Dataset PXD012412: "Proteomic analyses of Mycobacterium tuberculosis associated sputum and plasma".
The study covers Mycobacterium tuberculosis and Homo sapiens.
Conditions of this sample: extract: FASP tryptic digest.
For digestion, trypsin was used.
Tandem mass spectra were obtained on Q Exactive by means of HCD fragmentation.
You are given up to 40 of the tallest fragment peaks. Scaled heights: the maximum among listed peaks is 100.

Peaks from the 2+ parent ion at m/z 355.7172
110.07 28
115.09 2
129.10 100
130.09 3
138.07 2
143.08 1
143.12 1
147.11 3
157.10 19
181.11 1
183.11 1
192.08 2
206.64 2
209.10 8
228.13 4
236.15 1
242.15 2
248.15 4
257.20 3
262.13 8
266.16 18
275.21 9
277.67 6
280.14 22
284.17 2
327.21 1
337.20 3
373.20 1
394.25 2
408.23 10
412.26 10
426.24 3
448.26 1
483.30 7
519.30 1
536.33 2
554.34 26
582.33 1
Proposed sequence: GVAAHKK, probability 0.99
Theoretical neutral mass: 709.4235 Da | Share of listed intensity explained: 90% | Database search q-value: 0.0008 | Protein's organism: Homo sapiens | Neutral mass: 709.420 Da | Cleavage: one end was not made by the enzyme | Order taken from the database: none
Ions assigned:
- y_1, 147.11
- y_2, 275.21
- y_3, 412.26
- y_4, 483.30
- y_4++, 242.15
- y_5, 554.34
- y_5++, 277.67
- y_6++, 327.21
- b_2, 157.10
- b_3, 228.13
- y_1-NH3, 130.09
- y_2-H2O, 257.20
- y_3-H2O, 394.25
- a_2, 129.10
- int(AA-CO), 115.09
- int(AA), 143.08
- int(AH-CO), 181.11
- int(AH), 209.10
- int(HK), 266.16
- int(AAH), 280.14
- int(AHK), 337.20
- int(AAHK), 408.23
- Imm-H, 110.07